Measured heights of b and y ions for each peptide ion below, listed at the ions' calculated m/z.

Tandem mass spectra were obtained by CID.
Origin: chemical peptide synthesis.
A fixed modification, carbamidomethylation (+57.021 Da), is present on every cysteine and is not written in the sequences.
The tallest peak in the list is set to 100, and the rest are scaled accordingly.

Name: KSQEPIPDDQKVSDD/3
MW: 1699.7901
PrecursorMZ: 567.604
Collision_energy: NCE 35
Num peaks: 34
216.134 1 b2+
237.121 1 b4++
249.072 1 y2+
282.137 1 y5++
285.648 1 b5++
336.104 1 y3+
342.190 3 b6++
344.193 1 b3+
346.167 1 y6++
390.716 1 b7++
403.680 2 y7++
435.172 2 y4+
448.230 1 b8++
461.193 1 y8++
473.235 3 b4+
505.743 1 b9++
509.720 100 y9++
563.267 1 y5+
570.288 1 b5+
614.788 3 y11++
679.310 2 y12++
683.354 43 b12++
683.372 43 b6+
691.326 1 y6+
726.870 1 b13++
780.425 1 b7+
784.384 13 b14++
786.855 2 y14++
806.353 2 y7+
895.452 1 b8+
921.380 1 y8+
1010.479 1 b9+
1018.432 6 y9+
1266.632 1 b11+

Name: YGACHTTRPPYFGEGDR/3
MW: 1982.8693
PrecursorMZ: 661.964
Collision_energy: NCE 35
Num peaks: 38
221.092 8 b2+
267.119 1 y5++
290.146 1 y2+
292.129 6 b3+
295.113 1 b5++
340.654 1 y6++
345.637 1 b6++
347.167 10 y3+
396.161 1 b7++
422.185 1 y7++
452.160 7 b4+
470.712 2 y8++
474.211 17 b8++
476.210 2 y4+
519.238 24 y9++
522.738 5 b9++
533.231 9 y5+
571.264 4 b10++
589.219 48 b5+
597.289 8 y10++
647.812 47 y11++
652.796 87 b11++
680.300 12 y6+
690.266 8 b6+
726.330 9 b12++
754.841 2 b13++
766.866 100 y13++
791.314 3 b7+
819.362 16 b14++
843.363 6 y7+
847.873 6 b15++
882.400 16 y15++
940.416 4 y8+
947.415 12 b8+
1037.469 16 y9+
1141.521 1 b10+
1193.570 1 y10+
1304.584 1 b11+

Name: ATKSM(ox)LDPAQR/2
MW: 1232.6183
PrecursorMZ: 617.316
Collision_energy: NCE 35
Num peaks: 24
175.119 1 y1+
301.187 2 b3+
303.178 1 y2+
374.215 1 y3+
382.186 1 b7++
388.219 2 b4+
423.711 1 y7++
430.713 1 b8++
466.231 1 b9++
471.267 100 y4+
530.261 1 b10++
531.274 18 y9++
535.254 4 b5+
581.798 3 y10++
586.294 16 y5+
648.339 4 b6+
699.378 14 y6+
763.365 59 b7+
846.414 7 y7+
860.418 1 b8+
931.455 1 b9+
933.446 18 y8+
1059.514 2 b10+
1061.541 2 y9+

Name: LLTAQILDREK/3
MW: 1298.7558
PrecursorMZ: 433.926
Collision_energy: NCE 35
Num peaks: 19
147.113 1 y1+
216.632 1 y3++
227.175 21 b2+
274.145 1 y4++
276.155 3 y2+
328.223 1 b3+
330.687 1 y5++
387.229 1 y6++
451.259 1 y7++
486.777 5 y8++
512.811 1 b9++
537.301 100 y9++
547.283 1 y4+
577.332 1 b10++
593.843 13 y10++
660.367 1 y5+
773.452 1 y6+
868.514 1 b8+
972.547 1 y8+

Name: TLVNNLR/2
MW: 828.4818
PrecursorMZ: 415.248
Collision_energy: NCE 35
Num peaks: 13
175.119 2 y1+
215.139 36 b2+
288.203 2 y2+
308.182 5 y5++
314.207 8 b3+
364.724 3 y6++
402.246 2 y3+
428.250 1 b4+
516.289 22 y4+
542.293 1 b5+
615.357 100 y5+
655.377 1 b6+
728.441 1 y6+